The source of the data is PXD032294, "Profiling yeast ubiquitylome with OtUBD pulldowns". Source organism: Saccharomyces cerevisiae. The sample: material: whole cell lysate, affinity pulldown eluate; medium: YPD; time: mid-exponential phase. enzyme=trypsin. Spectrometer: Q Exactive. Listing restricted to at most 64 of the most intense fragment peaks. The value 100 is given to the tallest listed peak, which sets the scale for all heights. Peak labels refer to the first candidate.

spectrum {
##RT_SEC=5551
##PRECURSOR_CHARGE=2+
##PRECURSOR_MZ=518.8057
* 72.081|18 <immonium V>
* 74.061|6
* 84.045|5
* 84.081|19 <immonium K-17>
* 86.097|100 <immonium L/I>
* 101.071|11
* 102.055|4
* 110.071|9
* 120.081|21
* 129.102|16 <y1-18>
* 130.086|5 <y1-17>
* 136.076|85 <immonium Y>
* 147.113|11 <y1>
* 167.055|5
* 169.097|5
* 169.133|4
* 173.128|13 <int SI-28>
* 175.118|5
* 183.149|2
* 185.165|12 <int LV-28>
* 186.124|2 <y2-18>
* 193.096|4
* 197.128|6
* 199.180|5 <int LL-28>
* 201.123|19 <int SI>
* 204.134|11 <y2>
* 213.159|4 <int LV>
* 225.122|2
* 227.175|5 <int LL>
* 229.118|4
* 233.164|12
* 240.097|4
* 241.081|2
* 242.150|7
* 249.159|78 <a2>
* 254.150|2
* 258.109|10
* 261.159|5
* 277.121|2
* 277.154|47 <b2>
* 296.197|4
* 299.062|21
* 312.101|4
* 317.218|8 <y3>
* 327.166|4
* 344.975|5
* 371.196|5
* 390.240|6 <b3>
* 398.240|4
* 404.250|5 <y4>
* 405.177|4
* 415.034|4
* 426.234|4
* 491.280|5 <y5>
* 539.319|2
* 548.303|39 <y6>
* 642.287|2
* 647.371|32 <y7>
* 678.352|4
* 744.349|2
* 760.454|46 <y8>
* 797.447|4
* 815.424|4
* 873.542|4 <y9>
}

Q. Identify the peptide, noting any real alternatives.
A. YLLVGSSIGK, probability 0.99

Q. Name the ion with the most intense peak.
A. Ion: immonium L/I. m/z: 86.097. Corresponds to the immonium ion of leucine or isoleucine.

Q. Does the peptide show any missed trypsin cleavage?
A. Zero.

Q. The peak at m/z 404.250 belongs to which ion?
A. m/z 404.250 represents y4, namely the last 4 residues (SIGK), charge 1+.

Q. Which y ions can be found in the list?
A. y1, y2, y3, y4, y5, y6, y7, y8 and y9.